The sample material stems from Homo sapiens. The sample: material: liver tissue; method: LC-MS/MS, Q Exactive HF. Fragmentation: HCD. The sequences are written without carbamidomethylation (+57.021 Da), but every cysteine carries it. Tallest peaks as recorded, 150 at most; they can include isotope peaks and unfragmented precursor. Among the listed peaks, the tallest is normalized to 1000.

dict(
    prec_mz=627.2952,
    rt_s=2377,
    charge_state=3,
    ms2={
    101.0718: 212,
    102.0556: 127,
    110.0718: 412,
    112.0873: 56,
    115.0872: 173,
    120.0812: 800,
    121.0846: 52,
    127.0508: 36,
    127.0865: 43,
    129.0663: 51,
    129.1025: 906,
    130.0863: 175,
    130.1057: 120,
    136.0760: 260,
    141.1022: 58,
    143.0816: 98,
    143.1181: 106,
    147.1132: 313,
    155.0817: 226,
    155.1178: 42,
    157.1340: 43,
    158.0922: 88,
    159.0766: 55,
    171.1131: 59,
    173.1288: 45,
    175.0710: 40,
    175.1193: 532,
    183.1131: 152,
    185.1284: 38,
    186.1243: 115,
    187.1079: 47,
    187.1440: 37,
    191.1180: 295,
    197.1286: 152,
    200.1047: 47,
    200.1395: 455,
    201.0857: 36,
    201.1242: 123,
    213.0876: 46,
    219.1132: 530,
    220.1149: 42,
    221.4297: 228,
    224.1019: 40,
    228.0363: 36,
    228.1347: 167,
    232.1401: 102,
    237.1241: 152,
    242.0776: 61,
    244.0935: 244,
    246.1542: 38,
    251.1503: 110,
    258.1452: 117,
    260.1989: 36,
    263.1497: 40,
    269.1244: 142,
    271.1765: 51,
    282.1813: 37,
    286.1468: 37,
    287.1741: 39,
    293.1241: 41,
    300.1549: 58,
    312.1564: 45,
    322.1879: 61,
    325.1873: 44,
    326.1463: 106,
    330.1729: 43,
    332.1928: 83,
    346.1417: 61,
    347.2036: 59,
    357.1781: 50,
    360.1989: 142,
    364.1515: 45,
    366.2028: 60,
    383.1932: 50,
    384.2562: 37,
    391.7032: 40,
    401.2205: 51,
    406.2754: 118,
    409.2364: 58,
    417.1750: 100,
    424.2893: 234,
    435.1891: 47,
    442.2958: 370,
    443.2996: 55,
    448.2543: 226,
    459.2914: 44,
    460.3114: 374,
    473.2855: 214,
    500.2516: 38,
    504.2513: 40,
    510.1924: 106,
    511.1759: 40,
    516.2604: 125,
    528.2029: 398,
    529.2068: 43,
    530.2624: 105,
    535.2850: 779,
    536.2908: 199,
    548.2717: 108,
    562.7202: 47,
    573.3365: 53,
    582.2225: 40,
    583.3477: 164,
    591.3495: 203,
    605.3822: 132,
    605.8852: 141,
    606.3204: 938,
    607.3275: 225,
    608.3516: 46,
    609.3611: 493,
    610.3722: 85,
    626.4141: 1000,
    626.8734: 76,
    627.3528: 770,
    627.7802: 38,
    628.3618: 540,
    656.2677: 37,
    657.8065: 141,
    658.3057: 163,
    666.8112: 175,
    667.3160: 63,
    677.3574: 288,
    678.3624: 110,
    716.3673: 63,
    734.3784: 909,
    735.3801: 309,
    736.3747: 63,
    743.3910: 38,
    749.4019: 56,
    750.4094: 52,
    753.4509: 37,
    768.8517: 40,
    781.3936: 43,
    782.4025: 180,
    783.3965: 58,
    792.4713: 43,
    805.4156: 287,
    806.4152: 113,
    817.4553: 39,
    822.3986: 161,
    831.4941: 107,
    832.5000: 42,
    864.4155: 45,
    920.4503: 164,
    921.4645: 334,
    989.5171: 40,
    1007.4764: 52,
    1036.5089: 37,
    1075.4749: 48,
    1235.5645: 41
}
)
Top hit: FALSEPGNGSDAGAASTTAR
Assignment confidence: secure
Other possibilities: none close
Modified residues: none; Formula: C77H122N24O31; Theoretical neutral mass: 1878.8708 Da; Backbone bonds with an ion: 15 of 19; Protein: Short-chain specific acyl-CoA dehydrogenase, mitochondrial (ACADS, P16219); Residues: 152-171; Protein's organism: Homo sapiens; Residues whose order the peaks leave open: F1-A2, S4-E5, G7-G9
Explained peaks: 606.3204 is y6, 734.3784 is y8, 120.0812 is F immonium, 535.2850 is y5, 175.1193 is y1, 219.1132 is b2, 528.2029 is int PGNGSD, 735.3801 is y8 13C, 191.1180 is a2, 677.3574 is y7, 805.4156 is y9, 244.0935 is int DAG, 448.2543 is y4, 607.3275 is y6 13C, 536.2908 is y5 13C, 666.8112 is y15++, 920.4503 is y10, 658.3057 is y15-H2O++ 13C, 269.1244 is int PGN, 657.8065 is y15-H2O++, 102.0556 is E immonium, 806.4152 is y9 13C, 678.3624 is y7 13C, 548.2717 is b5, 326.1463 is int PGNG, 530.2624 is b5-H2O, 158.0922 is y1-NH3, 332.1928 is b3, 667.3160 is y15++ 13C, 716.3673 is y8-H2O, 347.2036 is y3, 112.0873 is R-NH3 immonium, 1007.4764 is y11, 121.0846 is F immonium 13C, 401.2205 is b4-H2O, 1075.4749 is b11, 200.1047 is int AGA, 529.2068 is int PGNGSD 13C, 220.1149 is b2 13C, 1235.5645 is y14, 246.1542 is y2